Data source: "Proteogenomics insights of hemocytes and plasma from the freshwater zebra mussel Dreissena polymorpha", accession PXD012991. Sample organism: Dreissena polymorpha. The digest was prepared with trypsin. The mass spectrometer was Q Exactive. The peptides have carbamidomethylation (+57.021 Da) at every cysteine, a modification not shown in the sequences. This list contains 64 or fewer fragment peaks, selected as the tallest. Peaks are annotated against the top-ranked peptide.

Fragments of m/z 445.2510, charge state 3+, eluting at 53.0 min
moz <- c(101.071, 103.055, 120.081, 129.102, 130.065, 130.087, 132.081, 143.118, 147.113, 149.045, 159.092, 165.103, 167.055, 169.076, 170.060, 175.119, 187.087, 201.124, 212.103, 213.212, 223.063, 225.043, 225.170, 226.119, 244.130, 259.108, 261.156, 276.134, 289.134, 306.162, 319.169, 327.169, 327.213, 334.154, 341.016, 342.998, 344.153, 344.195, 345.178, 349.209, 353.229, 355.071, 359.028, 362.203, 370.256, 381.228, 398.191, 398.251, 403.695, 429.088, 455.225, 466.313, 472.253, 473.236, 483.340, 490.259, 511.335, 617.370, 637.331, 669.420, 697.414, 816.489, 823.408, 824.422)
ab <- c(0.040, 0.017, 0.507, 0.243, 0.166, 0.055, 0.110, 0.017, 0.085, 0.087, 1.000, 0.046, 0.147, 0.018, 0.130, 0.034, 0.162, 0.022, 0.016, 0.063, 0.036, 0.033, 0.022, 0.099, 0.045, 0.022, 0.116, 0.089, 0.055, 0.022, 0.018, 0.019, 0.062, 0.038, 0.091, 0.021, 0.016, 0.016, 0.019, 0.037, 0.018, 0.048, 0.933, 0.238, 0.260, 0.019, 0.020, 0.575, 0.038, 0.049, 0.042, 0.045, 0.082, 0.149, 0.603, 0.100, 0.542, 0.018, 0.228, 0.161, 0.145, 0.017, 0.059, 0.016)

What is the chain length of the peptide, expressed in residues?
It contains 11 residues.

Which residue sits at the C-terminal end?
The residue is lysine (K).

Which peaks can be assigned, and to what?
y1 +K (147.113), y2 +N (261.156), y3 +T (362.203), y4 +Q (490.259), y5 +F (637.331), y5 2+ (319.169), y6 +W (823.408), b3 +RLG (327.213), b4 +A (398.251), b5 +I (511.335), b6 +W (697.414), b6 2+ (349.209), y1-H2O (129.102), y1-NH3 (130.087), y2-NH3 (244.130), y3-H2O (344.195), y3-NH3 (345.178), y4-H2O (472.253), y4-NH3 (473.236), y6-NH3 2+ (403.695), b4-NH3 (381.228), a4 (370.256), a5 (483.340), a6 (669.420), internal FQ (276.134), internal WF-CO (306.162), internal WF (334.154), internal QTN (344.153), Q immonium (101.071), F immonium (120.081), W immonium (159.092)

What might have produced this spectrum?
  RLGAIWFQTNK (0.99)

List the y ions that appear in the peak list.
y1, y2, y3, y4, y5 and y6.